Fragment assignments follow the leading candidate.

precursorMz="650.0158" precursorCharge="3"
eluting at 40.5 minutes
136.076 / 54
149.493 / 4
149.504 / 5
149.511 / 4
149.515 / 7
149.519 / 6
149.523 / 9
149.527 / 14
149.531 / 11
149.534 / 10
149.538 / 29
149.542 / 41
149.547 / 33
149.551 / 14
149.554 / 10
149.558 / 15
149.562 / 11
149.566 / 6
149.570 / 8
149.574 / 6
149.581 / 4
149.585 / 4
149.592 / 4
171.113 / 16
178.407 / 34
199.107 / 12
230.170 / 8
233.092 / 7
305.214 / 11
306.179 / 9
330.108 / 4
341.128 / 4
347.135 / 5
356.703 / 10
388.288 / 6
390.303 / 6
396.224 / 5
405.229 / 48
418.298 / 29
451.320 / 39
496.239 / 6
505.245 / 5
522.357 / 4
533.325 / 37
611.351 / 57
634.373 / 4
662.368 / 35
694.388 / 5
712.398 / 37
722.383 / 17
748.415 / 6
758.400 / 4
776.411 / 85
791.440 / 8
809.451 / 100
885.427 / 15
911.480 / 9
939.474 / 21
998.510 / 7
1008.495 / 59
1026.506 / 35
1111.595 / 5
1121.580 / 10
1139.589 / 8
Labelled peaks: 451.320 = y1, 611.351 = y2, 306.179 = y2^2, 712.398 = y3, 356.703 = y3^2, 809.451 = y4, 405.229 = y4^2, 418.298 = b1, 533.325 = b2, 662.368 = b3, 776.411 = b4, 939.474 = b5, 1026.506 = b6, 1139.589 = b7, 694.388 = y3-18, 791.440 = y4-18, 396.224 = y4-18^2, 758.400 = b4-18, 1008.495 = b6-18, 1121.580 = b7-18, 390.303 = a1, 634.373 = a3, 748.415 = a4, 911.480 = a5, 998.510 = a6, 1111.595 = a7, 171.113 = int. PT-28, 199.107 = int. PT, 136.076 = immonium Y, 305.214 = tag ion
Likeliest peptide: [+304.2071]-IDENYSLPTC[+57.0215]K[+304.2071], probability 99%
Calculated monoisotopic mass: 1947.0269 Da | Matched intensity: 67% | Cleavages seen: 10 of 10 | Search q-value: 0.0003 | From protein: SEC23-interacting protein (SEC23IP, Q9Y6Y8) | Position in protein: 805-815 | Observed mass: 1947.026 Da | Stretches of unproven order: none

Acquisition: The sample derives from Homo sapiens. Sample details: strain: HCT116; material: cell lysate; extract: soluble fraction after 48-58 °C heat gradient; multiplexed treatments: water control, O-acetyl-ADP-ribose, ADP-ribose, nicotinamide, NAD, AMP (1 mM each). The enzyme used for digestion was trypsin. Measured on Orbitrap Fusion Lumos (HCD).